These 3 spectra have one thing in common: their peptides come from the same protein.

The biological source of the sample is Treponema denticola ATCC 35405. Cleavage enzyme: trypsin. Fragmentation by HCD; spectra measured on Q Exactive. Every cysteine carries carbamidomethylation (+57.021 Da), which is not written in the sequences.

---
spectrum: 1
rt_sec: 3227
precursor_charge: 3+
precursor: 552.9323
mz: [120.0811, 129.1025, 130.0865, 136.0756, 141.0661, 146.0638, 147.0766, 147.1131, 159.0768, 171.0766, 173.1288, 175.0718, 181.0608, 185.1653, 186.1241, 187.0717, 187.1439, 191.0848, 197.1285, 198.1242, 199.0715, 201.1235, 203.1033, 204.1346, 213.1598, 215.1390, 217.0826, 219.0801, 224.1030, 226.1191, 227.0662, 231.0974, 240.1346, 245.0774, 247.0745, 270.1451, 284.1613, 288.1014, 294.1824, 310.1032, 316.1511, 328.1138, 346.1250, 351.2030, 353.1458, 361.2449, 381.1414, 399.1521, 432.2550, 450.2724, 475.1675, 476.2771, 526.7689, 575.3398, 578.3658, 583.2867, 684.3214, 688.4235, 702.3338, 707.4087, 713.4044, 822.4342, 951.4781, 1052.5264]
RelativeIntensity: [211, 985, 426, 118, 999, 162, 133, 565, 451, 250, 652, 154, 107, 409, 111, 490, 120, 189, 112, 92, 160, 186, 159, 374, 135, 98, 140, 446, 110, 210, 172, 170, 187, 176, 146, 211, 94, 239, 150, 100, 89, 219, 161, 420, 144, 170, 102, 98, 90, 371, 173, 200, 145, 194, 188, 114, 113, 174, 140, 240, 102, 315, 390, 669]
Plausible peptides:
1. ADMSSLTEDEKVGFK - 99%
Marked peaks:
- 120.0811: imm F
- 129.1025: y1-H2O
- 130.0865: y1-NH3
- 147.1131: y1
- 159.0768: a2
- 187.0717: b2
- 294.1824: y2
- 351.2030: y3
- 450.2724: y4
- 475.1675: TEDE internal
- 526.7689: y9^2+
- 578.3658: y5
- 707.4087: y6
- 822.4342: y7
- 951.4781: y8
- 1052.5264: y9
Likely also present: EDTALVDTLK/2 at m/z 552.79, with b2 245.0774, b3 346.1250, y3 361.2449, y5 575.3398, y6 688.4235

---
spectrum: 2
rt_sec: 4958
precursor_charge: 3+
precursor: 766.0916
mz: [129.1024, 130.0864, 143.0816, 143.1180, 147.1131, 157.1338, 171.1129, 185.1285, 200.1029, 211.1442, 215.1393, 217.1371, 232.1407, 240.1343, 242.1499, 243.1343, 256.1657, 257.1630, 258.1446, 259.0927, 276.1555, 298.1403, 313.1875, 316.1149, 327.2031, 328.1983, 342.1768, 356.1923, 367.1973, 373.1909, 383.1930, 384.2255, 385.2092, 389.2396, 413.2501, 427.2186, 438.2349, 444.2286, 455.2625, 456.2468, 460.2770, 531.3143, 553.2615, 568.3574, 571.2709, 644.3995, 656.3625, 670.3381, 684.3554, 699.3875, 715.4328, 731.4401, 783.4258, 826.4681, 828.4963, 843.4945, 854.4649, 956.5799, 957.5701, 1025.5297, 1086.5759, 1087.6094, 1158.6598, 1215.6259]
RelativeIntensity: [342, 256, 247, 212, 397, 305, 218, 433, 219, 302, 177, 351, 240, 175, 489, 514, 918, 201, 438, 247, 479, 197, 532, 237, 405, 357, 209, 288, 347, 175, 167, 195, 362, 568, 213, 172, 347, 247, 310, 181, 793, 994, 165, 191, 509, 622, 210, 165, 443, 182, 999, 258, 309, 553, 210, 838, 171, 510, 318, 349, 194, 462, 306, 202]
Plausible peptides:
1. AAIEEGIVAGGGLAMIQAIAALEK - 99%
Marked peaks:
- 129.1024: y1-H2O
- 130.0864: y1-NH3
- 143.0816: b2
- 143.1180: GI-CO internal
- 147.1131: y1
- 157.1338: AI-CO internal
- 171.1129: GI internal
- 185.1285: AI internal
- 200.1029: QA internal
- 215.1393: IE-CO internal
- 242.1499: IQ internal
- 243.1343: IE internal
- 256.1657: b3
- 258.1446: y2-H2O
- 259.0927: EE internal
- 276.1555: y2
- 313.1875: IQA internal
- 316.1149: EEG internal
- 327.2031: AIAA internal
- 367.1973: b4-H2O
- 373.1909: MIQ internal
- 384.2255: QAIA internal
- 385.2092: b4
- 389.2396: y3
- 413.2501: y8-H2O^2+
- 444.2286: AMIQ internal
- 460.2770: y4
- 531.3143: y5
- 553.2615: b6-H2O
- 571.2709: b6
- 644.3995: y6
- 656.3625: a7
- 684.3554: b7
- 715.4328: y7
- 783.4258: b8
- 826.4681: y8-NH3
- 843.4945: y8
- 854.4649: b9
- 956.5799: y9
- 1025.5297: b12
- 1087.6094: y10
- 1158.6598: y11

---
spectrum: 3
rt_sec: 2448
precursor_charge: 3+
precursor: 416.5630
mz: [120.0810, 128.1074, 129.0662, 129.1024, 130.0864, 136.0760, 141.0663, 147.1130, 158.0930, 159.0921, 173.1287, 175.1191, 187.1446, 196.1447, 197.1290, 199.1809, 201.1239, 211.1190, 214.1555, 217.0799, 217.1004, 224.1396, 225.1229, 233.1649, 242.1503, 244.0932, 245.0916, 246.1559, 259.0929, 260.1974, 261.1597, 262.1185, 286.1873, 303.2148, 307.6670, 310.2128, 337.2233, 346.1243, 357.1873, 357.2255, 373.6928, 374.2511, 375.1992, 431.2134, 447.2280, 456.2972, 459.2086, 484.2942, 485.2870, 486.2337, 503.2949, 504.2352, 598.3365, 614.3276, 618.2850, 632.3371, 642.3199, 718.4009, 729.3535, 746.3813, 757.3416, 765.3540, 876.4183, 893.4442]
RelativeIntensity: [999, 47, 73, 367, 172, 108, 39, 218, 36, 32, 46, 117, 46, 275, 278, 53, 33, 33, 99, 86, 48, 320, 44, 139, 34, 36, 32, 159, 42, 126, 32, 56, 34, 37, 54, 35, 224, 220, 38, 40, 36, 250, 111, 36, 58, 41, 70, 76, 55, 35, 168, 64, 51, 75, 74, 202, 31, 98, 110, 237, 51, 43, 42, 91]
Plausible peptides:
1. QLLFNEEARK - 99%
Marked peaks:
- 120.0810: imm F
- 129.1024: y1-H2O
- 130.0864: y1-NH3
- 147.1130: y1
- 214.1555: a2
- 224.1396: b2-H2O
- 225.1229: b2-NH3
- 233.1649: LF-CO internal
- 242.1503: b2
- 244.0932: NE internal
- 259.0929: EE internal
- 261.1597: LF internal
- 262.1185: FN internal
- 286.1873: y2-NH3
- 303.2148: y2
- 307.6670: y5-H2O^2+
- 337.2233: b3-H2O
- 357.1873: EAR internal
- 357.2255: y3-NH3
- 373.6928: y6^2+
- 374.2511: y3
- 447.2280: y7^2+
- 484.2942: b4-H2O
- 485.2870: y4-H2O
- 486.2337: EEAR internal
- 503.2949: y4
- 598.3365: b5-H2O
- 614.3276: y5-H2O
- 632.3371: y5
- 729.3535: y6-NH3
- 746.3813: y6
- 876.4183: y7-NH3
- 893.4442: y7

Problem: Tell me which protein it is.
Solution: Chaperonin GroEL (groEL, Q73NH7).

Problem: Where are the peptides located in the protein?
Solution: QLLFNEEARK (4-13), AAIEEGIVAGGGLAMIQAIAALEK (404-427), ADMSSLTEDEKVGFK (428-442).

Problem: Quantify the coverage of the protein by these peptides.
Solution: 9% coverage, from 49 of 544 residues.